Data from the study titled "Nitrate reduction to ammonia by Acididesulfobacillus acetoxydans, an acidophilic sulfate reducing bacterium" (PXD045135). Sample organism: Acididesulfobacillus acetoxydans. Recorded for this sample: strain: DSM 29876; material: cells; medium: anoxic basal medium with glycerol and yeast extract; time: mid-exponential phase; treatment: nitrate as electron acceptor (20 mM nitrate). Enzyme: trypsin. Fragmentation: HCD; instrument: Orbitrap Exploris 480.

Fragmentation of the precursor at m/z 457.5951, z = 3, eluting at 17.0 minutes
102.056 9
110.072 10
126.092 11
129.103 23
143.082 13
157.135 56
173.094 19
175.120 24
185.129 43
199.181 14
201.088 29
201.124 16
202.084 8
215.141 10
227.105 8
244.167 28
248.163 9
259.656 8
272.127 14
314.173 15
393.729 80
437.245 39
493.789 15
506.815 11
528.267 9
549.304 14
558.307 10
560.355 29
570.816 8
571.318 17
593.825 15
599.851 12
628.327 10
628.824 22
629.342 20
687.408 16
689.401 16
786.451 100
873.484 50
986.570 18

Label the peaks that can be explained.
y1 175.12, y5 560.36, y6 689.40, y7 786.45, y7^2 393.73, y8 873.48, y8^2 437.25, y9 986.57, y9^2 493.79, y10^2 558.31, y11^2 593.83, y12^2 629.34, b2 185.13, y10-18^2 549.30, a2 157.14, internal AA 143.08, internal AE-28 173.09, internal AE 201.09, internal LS 201.12, internal PE 227.11, internal AAE 272.13, internal AEL 314.17, imm(E) 102.06

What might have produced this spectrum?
{"LAAELSPEGLSKR": "99%"}

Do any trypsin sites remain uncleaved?
Missed sites: 1, after K12.

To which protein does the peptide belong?
CoA-substrate-specific enzyme activase domain protein (DEACI_2070, A0A8S0WNM3), residues 801 to 813.